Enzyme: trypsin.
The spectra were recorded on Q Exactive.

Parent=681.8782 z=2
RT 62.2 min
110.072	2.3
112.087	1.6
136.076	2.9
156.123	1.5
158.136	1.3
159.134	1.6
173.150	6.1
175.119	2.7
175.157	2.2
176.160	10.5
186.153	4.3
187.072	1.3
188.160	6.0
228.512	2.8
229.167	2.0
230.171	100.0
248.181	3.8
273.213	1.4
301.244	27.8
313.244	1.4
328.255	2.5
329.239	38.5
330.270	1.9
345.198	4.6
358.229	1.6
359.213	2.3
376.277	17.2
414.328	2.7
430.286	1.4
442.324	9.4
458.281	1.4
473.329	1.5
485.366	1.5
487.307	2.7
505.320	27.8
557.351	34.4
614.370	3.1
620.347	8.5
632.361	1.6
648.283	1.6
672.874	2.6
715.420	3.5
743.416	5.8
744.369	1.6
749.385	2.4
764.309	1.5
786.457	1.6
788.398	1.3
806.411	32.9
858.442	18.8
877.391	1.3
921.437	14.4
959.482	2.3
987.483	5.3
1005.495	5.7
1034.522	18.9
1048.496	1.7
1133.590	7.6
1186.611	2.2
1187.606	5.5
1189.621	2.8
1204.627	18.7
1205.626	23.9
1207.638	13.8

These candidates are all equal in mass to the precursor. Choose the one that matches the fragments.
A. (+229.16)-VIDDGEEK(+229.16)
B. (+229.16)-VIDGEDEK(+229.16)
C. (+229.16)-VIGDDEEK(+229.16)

Result: B, (+229.16)-VIDGEDEK(+229.16).

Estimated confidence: very strong
Interpreted peaks:
m/z 187.072: internal-GE
m/z 230.171: cleaved tag
m/z 301.244: a1
m/z 329.239: b1
m/z 376.277: y1
m/z 414.328: a2
m/z 442.324: b2
m/z 487.307: y2-H2O
m/z 505.320: y2
m/z 557.351: b3
m/z 614.370: b4
m/z 620.347: y3
m/z 672.874: parent-H2O++
m/z 715.420: a5
m/z 743.416: b5
m/z 749.385: y4
m/z 788.398: y5-H2O
m/z 806.411: y5
m/z 858.442: b6
m/z 921.437: y6
m/z 987.483: b7
m/z 1034.522: y7